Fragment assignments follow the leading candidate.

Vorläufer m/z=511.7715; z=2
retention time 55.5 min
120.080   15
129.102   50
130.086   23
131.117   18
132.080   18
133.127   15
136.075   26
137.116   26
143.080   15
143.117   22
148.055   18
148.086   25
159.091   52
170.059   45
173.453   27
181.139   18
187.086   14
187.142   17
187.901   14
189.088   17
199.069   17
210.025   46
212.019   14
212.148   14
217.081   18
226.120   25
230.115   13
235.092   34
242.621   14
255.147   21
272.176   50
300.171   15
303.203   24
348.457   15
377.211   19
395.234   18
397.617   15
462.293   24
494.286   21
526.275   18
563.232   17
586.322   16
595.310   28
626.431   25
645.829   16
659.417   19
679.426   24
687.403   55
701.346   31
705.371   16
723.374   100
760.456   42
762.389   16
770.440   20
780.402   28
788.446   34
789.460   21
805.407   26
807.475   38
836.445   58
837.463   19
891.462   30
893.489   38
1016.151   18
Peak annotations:
159.091 Imm-W
217.081 y2-H2O+
235.092 y2+
272.176 a2+
300.171 b2+
462.293 b3+
687.403 b5+
705.371 y6-H2O+
723.374 y6+
760.456 a6+
770.440 b6-H2O+
788.446 b6+
836.445 y7+
Interpretation: WIR[Label:13C(6)]PQTSE [almost certain]
Modifications: a heavy SILAC label on R3 | Elemental formula: C39[13C]6H69N13O14 | Theoretical neutral mass: 1021.5288 Da | Precursor mass error: -0.4 ppm | Matched intensity: 31% | Cleavages seen: 5 of 7 | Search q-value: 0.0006 | Protein's organism: Homo sapiens

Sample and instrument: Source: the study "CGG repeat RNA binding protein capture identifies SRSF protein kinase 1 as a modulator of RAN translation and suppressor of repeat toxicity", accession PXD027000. Origin (species): Homo sapiens. The study captures proteins bound to CGG repeat RNA inside cells to find regulators of repeat-associated non-AUG (RAN) translation in FXTAS. HEK293T cells were SILAC-labelled, with light cells expressing a PP7-tagged AUG-nLuc control RNA, medium cells a CGG100 repeat RNA and heavy cells a GGGGCC70 repeat RNA. Tagged RNAs were pulled down via FLAG-tagged PP7 coat protein under basal conditions or after thapsigargin-induced stress, in two independent experiments. Experimental condition: strain: HEK293T; material: cells; extract: FLAG pull-down of PP7-tagged RNA. Proteins were cut into peptides with trypsin. Instrument: Orbitrap Fusion (fragmentation by HCD).